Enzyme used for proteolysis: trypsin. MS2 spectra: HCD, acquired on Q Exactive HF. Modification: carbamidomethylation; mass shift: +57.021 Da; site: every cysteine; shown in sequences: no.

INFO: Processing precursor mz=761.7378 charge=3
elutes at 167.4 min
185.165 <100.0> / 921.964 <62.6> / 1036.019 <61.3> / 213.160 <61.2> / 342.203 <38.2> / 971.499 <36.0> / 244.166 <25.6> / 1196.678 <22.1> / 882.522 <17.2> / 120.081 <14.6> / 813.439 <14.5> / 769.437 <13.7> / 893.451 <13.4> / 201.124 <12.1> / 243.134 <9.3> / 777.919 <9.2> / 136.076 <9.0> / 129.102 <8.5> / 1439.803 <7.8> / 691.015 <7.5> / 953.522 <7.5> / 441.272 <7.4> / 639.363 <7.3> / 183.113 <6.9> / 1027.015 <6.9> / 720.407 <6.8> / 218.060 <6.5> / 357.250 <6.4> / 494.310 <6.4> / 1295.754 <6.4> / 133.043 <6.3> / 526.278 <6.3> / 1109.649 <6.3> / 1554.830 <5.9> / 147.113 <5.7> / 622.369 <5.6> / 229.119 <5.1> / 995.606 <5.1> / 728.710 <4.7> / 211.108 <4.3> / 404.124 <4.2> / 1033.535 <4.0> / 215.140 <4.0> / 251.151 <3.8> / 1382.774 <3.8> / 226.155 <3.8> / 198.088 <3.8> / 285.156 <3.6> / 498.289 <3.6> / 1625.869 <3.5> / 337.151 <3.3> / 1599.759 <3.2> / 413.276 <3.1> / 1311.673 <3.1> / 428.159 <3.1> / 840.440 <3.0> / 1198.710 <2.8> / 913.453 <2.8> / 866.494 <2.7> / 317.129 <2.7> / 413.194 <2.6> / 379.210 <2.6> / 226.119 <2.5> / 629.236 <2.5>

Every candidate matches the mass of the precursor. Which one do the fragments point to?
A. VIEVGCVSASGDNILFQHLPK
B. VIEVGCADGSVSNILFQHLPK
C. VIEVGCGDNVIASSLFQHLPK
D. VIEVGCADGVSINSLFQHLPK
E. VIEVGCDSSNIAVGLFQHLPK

B
Matches (b and y ions) = 19 for A, 26 for B, 17 for C, 23 for D and 18 for E.

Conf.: very strong, 99%
Marked peaks: Imm-F 120.081, y1-H2O 129.102, Imm-C(cam) 133.043, y1 147.113, a2 185.165, EV-CO internal 201.124, EV-H2O internal 211.108, b2 213.160, IE-CO internal 215.140, GC internal 218.060, y2-H2O 226.155, EV internal 229.119, IE internal 243.134, y2 244.166, HL internal 251.151, VGC internal 317.129, b3 342.203, y3 357.250, QHL internal 379.210, GCAD internal 404.124, FQH internal 413.194, a4 413.276, b4 441.272, y4 494.310, b5 498.289, LFQH internal 526.278, y5 622.369, y19³⁺ 691.015, y13²⁺ 720.407, y20³⁺ 728.710, y6 769.437, y14²⁺ 777.919, y15²⁺ 813.439, y7 882.522, y16²⁺ 893.451, y17-NH3²⁺ 913.453, y17²⁺ 921.964, y18²⁺ 971.499, y8 995.606, y19-H2O²⁺ 1027.015, y19²⁺ 1036.019, y9 1109.649, y10 1196.678, y11 1295.754, y12 1382.774, y13 1439.803, y14 1554.830, y15 1625.869